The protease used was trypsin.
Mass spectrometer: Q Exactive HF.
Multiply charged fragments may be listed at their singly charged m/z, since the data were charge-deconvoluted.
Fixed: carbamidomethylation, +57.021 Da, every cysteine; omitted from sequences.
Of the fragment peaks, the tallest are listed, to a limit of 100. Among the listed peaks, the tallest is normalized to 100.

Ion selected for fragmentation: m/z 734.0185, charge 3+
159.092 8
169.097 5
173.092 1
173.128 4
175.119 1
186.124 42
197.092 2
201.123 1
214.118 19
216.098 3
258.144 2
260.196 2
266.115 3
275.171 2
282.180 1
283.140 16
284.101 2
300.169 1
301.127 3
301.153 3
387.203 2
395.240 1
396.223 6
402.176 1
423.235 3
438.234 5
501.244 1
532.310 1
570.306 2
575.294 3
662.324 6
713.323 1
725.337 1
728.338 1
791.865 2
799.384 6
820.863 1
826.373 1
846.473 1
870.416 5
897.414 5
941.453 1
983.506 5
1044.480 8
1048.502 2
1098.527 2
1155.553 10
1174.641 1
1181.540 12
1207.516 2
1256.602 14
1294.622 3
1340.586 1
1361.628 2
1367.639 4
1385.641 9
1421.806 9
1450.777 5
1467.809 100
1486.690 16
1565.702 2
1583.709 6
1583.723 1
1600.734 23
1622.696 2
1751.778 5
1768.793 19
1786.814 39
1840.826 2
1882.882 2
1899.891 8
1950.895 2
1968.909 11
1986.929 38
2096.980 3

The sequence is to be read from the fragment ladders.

The neutral mass is 2199.034 Da for the 3+ precursor at m/z 734.0185.

y-ion series, C-terminus onward, starting at 19.018 (water plus a proton):
y2 275.171: +256.153 = a gap that may be K + Q (this step gives no order)
y3 438.234: +163.063 = Y
y4 575.294: +137.060 = H
y5 662.324: +87.030 = S
y6 799.384: +137.060 = H
y7 870.416: +71.032 = A
y8 983.506: +113.090 = L/I
y9 1098.527: +115.021 = D
y10 1155.553: +57.026 = G
y11 1256.602: +101.049 = T
y12 1385.641: +129.039 = E
y13 1486.690: +101.049 = T
y14 1600.734: +114.044 = N
y15 1786.814: +186.080 = W
y16 1899.891: +113.077 = L/I
y17 1986.929: +87.038 = S
Remainder from the last y ion to MH+: 213.11 = a gap that may be G + R, or N + V (this step gives no order)

b ladder from the N-terminus, baseline proton = 1.007:
b2 214.118: +213.111 = a gap that may be G + R, or N + V (this step gives no order)
b3 301.153: +87.035 = S

Reading, N- to C-terminus: [213.111 Da]SLWNTETGDLAHSHY[256.153 Da] (unresolved stretches are given as masses). L is written for L/I.

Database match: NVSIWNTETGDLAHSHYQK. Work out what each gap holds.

NV accounts for the 213.111 gap (calc. 213.111).
QK accounts for the 256.153 gap (calc. 256.154).
The whole peptide comes to 2199.034 Da, against 2199.034 measured.

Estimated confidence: very strong
Explained peaks:
y2 275.17
y3 438.23
y4 575.29
y5 662.32
y6 799.38
y7 870.42
y8 983.51
y9 1098.53
y10 1155.55
y11 1256.60
y12 1385.64
y13 1486.69
y14 1600.73
y15 1786.81
y16 1899.89
y17 1986.93
b2 214.12
b3 301.15
y2-NH3 258.14
y12-H2O 1367.64
y14-NH3 1583.71
y14-H2O++ 791.87
y15-H2O 1768.79
y16-NH3 1882.88
y16-H2O++ 941.45
y17-H2O 1968.91
b2-NH3 197.09
b3-H2O 283.14
b4-H2O 396.22
a2 186.12
parent-NH3+++ 728.34
int SI-CO 173.13
int SI 201.12
int NT 216.10
int IW 300.17
int WN 301.13
int SIW 387.20
int WNT 402.18
int SIWN 501.24
imm(W) 159.09